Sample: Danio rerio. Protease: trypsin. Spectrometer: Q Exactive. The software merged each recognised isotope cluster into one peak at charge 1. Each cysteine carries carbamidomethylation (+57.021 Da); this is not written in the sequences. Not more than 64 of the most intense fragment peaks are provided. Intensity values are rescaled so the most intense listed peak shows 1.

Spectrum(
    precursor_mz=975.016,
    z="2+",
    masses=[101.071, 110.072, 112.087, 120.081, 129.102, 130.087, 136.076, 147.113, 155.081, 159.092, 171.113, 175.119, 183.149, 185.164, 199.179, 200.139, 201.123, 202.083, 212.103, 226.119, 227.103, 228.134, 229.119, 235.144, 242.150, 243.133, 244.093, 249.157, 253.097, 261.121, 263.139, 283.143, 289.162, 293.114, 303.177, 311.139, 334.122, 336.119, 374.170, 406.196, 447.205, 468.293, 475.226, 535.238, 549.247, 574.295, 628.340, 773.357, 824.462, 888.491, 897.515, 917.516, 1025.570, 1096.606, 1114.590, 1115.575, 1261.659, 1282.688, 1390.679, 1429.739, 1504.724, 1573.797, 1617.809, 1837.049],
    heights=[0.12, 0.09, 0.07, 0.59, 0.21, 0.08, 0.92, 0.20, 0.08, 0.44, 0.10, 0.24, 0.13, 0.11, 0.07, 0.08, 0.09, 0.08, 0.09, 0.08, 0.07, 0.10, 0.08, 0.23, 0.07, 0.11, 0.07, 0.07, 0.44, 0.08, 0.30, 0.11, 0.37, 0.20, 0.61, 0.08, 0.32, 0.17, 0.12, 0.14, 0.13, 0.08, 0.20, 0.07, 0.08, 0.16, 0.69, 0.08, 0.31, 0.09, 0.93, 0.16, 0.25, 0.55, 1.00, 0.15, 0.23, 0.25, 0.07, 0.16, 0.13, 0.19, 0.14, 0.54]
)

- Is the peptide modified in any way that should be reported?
  No modifications to list.

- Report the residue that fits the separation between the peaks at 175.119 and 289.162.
  For a gap of 114.043, the match is asparagine (N), with residue mass 114.043.

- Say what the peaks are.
  y1 +R at 175.119 | y2 +N at 289.162 | y4 +AD at 475.226 | y5 +V at 574.295 | y8 +PLL at 897.515 | y9 +Q at 1025.570 | y10 +A at 1096.606 | y11 +W at 1282.688 | y12 +F at 1429.739 | y14 +GS at 1573.797 | b2 +VY at 263.139 | a2 at 235.144 | IG internal at 171.113 | QP internal at 226.119 | immonium Q at 101.071 | immonium R-NH3 at 112.087 | immonium F at 120.081 | immonium Y at 136.076 | immonium W at 159.092

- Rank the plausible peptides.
  VYIGSFWAQPLLVADNR
Estimated confidence: 0.99

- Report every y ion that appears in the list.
  y1, y2, y4, y5, y8, y9, y10, y11, y12 and y14.

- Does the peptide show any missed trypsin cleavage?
  It has none.

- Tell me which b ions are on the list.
  b2.